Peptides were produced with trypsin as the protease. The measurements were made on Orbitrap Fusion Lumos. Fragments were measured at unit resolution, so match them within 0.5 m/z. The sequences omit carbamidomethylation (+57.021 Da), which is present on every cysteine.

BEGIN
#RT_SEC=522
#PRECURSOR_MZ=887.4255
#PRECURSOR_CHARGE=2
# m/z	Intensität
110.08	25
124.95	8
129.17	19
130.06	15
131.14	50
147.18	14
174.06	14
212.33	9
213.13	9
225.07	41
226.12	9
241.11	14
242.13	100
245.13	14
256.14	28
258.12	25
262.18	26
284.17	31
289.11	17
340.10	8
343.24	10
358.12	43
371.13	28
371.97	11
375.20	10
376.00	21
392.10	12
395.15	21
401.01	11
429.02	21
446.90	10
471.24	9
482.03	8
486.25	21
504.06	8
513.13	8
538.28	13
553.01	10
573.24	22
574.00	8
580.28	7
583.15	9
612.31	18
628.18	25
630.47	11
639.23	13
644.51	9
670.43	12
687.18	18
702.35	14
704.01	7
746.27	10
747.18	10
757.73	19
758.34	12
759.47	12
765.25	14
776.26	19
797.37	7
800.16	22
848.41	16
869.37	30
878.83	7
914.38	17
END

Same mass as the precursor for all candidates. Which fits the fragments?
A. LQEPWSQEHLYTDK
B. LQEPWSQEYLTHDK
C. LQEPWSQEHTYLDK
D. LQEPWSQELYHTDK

Option: C; peptide: LQEPWSQEHTYLDK.

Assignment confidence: 99%
Fragment annotation: 110.08 is imm. H; 147.18 is y1; 225.07 is b2-17; 242.13 is b2; 262.18 is y2; 343.24 is a3; 358.12 is y3-17; 371.13 is b3; 375.20 is y3; 538.28 is y4; 639.23 is y5; 702.35 is y11^2; 776.26 is y6; 869.37 is b7